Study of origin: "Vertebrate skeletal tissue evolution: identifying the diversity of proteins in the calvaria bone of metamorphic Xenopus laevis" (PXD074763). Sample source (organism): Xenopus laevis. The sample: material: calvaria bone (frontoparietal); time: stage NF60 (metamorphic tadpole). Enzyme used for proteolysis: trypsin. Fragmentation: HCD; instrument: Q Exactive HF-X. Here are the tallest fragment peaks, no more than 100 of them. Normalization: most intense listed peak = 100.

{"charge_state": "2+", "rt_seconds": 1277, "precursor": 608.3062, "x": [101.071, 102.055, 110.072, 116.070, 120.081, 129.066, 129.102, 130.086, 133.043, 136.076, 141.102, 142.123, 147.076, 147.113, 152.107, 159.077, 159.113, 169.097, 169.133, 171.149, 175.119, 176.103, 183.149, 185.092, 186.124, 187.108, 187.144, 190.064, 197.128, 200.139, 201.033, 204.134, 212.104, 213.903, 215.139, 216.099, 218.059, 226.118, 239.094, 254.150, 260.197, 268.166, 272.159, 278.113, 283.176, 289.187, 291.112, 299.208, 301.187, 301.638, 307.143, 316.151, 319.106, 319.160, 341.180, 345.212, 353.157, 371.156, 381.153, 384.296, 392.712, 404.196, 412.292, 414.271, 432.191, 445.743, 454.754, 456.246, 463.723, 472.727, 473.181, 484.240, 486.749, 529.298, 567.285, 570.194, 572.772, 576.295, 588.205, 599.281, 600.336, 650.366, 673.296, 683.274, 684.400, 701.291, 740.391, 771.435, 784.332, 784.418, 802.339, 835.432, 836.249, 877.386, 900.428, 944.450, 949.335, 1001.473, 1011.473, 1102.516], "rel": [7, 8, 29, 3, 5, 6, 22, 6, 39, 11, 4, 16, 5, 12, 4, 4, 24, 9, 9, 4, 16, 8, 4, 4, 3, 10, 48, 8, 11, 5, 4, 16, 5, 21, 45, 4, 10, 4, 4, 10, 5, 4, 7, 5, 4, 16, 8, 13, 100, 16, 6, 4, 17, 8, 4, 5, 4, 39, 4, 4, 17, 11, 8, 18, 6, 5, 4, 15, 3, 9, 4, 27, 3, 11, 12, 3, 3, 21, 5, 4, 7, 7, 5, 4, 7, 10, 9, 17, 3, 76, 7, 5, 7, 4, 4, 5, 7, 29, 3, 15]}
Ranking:
1. ITGC(cam)P(ox)AADIPGK (prob. 0.75)
2. none of these (prob. 0.25)
Observed mass: 1214.598 Da
Marked peaks:
129.102: y1-H2O
130.086: y1-NH3
133.043: immonium C(cam)
147.113: y1
159.077: internal TG
185.092: internal P(ox)A
186.124: y2-H2O
187.108: y2-NH3
187.144: a2
190.064: internal GC(cam)-CO
197.128: b2-H2O
204.134: y2
215.139: b2
218.059: internal GC(cam)
254.150: b3-H2O
268.166: internal IPG
272.159: b3
283.176: y3-H2O
301.187: y3
319.106: internal TGC(cam)
371.156: internal P(ox)AAD
392.712: y8 2+
404.196: a4
414.271: y4
432.191: b4
463.723: y9-H2O 2+
472.727: y9 2+
484.240: internal P(ox)AADI
529.298: y5
600.336: y6
784.332: b8-H2O
784.418: y8
802.339: b8
944.450: y9
1001.473: y10
1102.516: y11